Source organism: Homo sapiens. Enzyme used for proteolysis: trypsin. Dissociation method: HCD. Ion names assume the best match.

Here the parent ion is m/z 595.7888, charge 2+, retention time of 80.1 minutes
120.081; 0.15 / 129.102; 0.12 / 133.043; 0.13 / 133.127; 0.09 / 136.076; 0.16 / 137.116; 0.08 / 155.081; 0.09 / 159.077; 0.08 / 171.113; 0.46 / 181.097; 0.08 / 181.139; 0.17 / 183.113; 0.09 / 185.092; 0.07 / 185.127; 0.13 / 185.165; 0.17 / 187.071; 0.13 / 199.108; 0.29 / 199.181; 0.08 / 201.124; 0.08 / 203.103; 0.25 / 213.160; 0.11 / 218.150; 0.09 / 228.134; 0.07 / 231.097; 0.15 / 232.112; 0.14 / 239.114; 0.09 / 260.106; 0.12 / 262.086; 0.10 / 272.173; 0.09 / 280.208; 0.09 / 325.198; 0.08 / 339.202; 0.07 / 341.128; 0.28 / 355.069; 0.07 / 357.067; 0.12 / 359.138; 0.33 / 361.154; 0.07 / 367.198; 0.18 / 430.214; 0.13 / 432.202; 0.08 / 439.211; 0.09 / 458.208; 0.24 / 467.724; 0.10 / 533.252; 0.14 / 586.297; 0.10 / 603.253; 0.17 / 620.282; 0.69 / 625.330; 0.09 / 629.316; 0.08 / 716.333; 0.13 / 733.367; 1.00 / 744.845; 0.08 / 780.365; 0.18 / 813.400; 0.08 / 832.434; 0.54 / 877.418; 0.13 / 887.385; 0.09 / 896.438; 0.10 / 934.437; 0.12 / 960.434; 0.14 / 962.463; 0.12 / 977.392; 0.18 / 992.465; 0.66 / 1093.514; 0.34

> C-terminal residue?
Arginine [R].

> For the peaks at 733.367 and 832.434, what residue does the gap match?
The peaks are 99.067 apart, matching valine (V) with residue mass 99.068.

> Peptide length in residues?
Peptide length = 10 residues.

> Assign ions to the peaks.
133.043: immonium C(cam), 171.113: a(2), 181.097: b(2)-H2O, 183.113: internal IS-H2O, 185.165: internal VI-CO, 199.108: b(2), 201.124: internal IS, 213.160: internal VI, 232.112: internal C[+57.0215]V-CO, 260.106: internal C[+57.0215]V, 262.086: internal TC[+57.0215], 272.173: y(2), 341.128: b(3)-H2O, 359.138: b(3), 361.154: internal TC[+57.0215]V, 430.214: a(4), 432.202: y(3), 458.208: b(4), 533.252: y(4), 603.253: y(5)-NH3, 620.282: y(5), 716.333: y(6)-NH3, 733.367: y(6), 832.434: y(7), 992.465: y(8), 1093.514: y(9)

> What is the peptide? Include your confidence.
PTC[+57.0215]VISTC[+57.0215]PR
Assignment confidence: almost certain

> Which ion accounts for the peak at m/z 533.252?
The peak at m/z 533.252 is assigned to y(4), which represents the last 4 residues (TCPR), charge 1+.

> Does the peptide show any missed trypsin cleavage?
None.